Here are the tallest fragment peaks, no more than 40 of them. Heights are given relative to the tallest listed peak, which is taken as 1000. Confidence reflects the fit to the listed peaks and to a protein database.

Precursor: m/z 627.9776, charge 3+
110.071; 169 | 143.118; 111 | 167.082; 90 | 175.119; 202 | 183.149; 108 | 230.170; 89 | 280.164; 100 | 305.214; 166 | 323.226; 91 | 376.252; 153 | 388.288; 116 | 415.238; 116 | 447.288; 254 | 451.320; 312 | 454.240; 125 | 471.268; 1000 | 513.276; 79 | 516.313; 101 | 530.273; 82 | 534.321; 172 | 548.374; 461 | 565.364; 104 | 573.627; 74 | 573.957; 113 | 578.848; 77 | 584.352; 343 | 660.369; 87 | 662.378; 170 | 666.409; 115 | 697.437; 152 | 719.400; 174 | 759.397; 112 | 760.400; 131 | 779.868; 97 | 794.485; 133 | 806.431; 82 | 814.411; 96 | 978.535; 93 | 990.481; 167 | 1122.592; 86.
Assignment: (tmtpro)-AASQGSDS(ph)PLLPAQR [0.90]
Chemical formula: C70[13C]7H130N21[15N]2O29P
Error: -11.1 ppm
Cleavages seen: 11 of 14
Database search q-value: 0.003
Residues whose order the peaks leave open: D7-S8, P12-Q14
Peak identities: 471.268: y4, 584.352: y5, 447.288: b2, 175.119: y1, 719.400: b5, 534.321: b3, 662.378: b4, 990.481: b8-H3PO4, 305.214: whole tag, 376.252: b1, 697.437: y6, 794.485: y7, 454.240: y4-NH3, 516.313: b3-H2O, 978.535: y9-H3PO4, 1122.592: y11-H3PO4, 806.431: b6

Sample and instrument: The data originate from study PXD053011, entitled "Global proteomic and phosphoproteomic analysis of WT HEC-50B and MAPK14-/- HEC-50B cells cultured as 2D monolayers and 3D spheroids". The sample analysed here came from Homo sapiens. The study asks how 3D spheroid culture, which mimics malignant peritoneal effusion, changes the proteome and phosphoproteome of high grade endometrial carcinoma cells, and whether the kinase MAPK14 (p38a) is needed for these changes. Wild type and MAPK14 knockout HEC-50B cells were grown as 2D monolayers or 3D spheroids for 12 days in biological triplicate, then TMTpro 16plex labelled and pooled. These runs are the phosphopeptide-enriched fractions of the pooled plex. Experimental condition: strain: HEC-50B; material: cells; time: 12 days culture; extract: phosphopeptides (Fe-NTA enrichment); mixed conditions: wild type and MAPK14 knockout, 2D monolayer and 3D spheroid; fraction: 2. Digestion enzyme: trypsin. MS/MS on Orbitrap Exploris 480, fragmentation by HCD.